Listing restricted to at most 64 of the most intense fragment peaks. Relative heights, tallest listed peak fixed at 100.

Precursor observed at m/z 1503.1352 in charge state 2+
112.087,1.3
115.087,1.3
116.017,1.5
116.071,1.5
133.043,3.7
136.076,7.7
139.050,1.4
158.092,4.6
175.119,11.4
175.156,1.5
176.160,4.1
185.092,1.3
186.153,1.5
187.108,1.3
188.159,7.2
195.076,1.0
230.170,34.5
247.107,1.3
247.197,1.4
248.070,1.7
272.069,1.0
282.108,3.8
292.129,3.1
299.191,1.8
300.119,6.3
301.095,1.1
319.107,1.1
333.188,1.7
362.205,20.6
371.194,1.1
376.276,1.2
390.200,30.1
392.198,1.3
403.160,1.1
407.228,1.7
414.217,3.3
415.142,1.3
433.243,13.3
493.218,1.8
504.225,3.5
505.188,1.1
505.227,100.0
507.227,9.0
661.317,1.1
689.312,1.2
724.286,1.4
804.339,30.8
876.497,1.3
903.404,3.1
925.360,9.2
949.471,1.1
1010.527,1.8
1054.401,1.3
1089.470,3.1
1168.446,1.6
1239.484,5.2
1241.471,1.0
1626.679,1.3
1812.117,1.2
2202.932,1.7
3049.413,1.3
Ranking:
1) (tmt)-C(cam)DPSDVGEYQC(cam)IIANEGGSC(cam)AC(cam)SAR 0.99
Calculated monoisotopic mass: 3004.2622 Da; Precursor error: -2.1 ppm; Matched intensity: 80%; From protein: Titin (Ttn, A2ASS6); Protein positions: 5905-5929; Taxon: Mus musculus; Order not shown by the fragments: P3-S4, G7-E8, Y9-I13, G17-S19, C20-A21, S23-A24
Peak assignments:
112.087	Imm-R-NH3
133.043	Imm-C(cam)
136.076	Imm-Y
158.092	y1-NH3
175.119	y1
185.092	int. PS
230.170	tag ion
248.070	int. SC(cam)
282.108	int. DPS-H2O
292.129	int. YQ
300.119	int. DPS
301.095	int. SC(cam)A-H2O
319.107	int. SC(cam)A
333.188	y3
362.205	a1
390.200	b1
415.142	int. DPSD
493.218	y4
505.227	b2
661.317	a4
689.312	b4
724.286	y6
804.339	b5
903.404	b6
925.360	y9
1054.401	y10
1089.470	b8
1168.446	y11
1239.484	y12

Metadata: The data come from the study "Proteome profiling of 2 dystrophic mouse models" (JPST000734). Taxon: Mus musculus. Recorded for this sample: strain: C57BL/6 background; material: tibialis anterior muscle; health: mixed: healthy and Duchenne muscular dystrophy models; time: 16 weeks of age; multiplexed genotypes: wild type, mdx, mdx52 (3 mice each); fraction: IEF fraction 07. Cleaved with trypsin. Data were collected with HCD fragmentation on Q Exactive.